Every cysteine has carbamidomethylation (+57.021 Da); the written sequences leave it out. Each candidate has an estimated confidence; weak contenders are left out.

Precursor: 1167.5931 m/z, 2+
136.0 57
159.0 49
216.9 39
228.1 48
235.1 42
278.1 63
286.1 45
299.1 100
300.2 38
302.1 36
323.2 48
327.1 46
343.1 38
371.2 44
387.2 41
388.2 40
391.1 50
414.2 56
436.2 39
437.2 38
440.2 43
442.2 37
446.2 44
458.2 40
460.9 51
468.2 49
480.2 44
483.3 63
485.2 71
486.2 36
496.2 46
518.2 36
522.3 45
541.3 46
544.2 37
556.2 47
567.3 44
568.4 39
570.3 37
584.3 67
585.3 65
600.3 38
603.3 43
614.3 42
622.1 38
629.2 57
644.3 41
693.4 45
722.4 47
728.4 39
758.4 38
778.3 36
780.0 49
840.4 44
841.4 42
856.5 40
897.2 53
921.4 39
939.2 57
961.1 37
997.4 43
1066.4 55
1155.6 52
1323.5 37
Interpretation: QAVWVPGLGSAIAYMDTQDIAK, probability 90%
Precursor error: -0.4 ppm; Matched intensity: 19%; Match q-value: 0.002; Protein match: NmrA-like (Tery_3162, Q10ZN4); Taxon: Trichodesmium erythraeum; Measured neutral mass: 2333.172 Da
Fragment assignments: 299.1: b3; 485.2: b4; 584.3: b5; 136.0: Y immonium; 1155.6: y10; 159.0: W immonium; 468.2: b4-NH3; 567.3: b5-NH3; 446.2: y4; 921.4: y8

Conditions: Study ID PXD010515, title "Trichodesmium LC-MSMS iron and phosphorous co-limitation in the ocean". Sample source (organism): Trichodesmium erythraeum IMS101. Sample conditions: strain: IMS101. Proteolytic enzyme: trypsin. The measurements were made on Orbitrap Fusion. Fragment masses are of low resolution, good to about 0.5 m/z.